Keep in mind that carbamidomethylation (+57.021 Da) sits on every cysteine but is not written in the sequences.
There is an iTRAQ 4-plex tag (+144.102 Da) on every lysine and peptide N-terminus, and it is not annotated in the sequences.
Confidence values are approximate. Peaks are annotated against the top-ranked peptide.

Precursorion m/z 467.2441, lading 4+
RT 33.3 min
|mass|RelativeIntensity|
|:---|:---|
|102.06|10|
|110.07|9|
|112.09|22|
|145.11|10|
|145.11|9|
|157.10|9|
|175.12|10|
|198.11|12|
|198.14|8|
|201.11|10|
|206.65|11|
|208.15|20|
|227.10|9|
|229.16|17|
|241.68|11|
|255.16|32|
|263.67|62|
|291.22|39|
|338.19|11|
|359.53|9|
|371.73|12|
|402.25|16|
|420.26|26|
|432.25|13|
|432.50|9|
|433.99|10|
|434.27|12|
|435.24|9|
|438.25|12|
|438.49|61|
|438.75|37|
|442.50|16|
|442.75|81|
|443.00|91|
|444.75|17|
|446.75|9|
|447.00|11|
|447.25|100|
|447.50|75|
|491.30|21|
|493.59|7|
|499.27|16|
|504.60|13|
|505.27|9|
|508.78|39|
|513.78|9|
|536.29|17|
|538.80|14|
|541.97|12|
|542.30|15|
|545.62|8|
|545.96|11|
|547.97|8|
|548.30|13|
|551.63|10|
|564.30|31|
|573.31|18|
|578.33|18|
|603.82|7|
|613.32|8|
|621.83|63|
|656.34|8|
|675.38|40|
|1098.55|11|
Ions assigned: 291.22 y1 +K | 420.26 y2 +E | 491.30 y3 +A | 578.33 y4 +S | 675.38 y5 +P | 338.19 y5^2+ | 444.75 y7^2+ +GR | 508.78 y8^2+ +Q | 573.31 y9^2+ +E | 621.83 y10^2+ +P | 229.16 b2^2+ +RR | 402.25 y2-H2O | 564.30 y9-H2O^2+ | 613.32 y10-NH3^2+ | 656.34 y11-H3PO4^2+ | 263.67 b3-H3PO4^2+ | 442.75 p-H3PO4^4+ | 102.06 imm(E) | 112.09 imm(R-NH3) | 145.11 whole tag | 443.00 p-H3PO4^4+ M+1
Proposed sequence: RRS(+79.97)PEQGRPSAEK
Reliability: 0.99
Other possibilities: none
Mods: phosphorylation on S3
Error: -2.1 ppm
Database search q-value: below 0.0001
Order not fixed by the main ion series: R1-R2, G7-R8

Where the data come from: In terms of species, the sample is from Mus musculus. Digestion enzyme: trypsin. What were the spectra measured on? Q Exactive.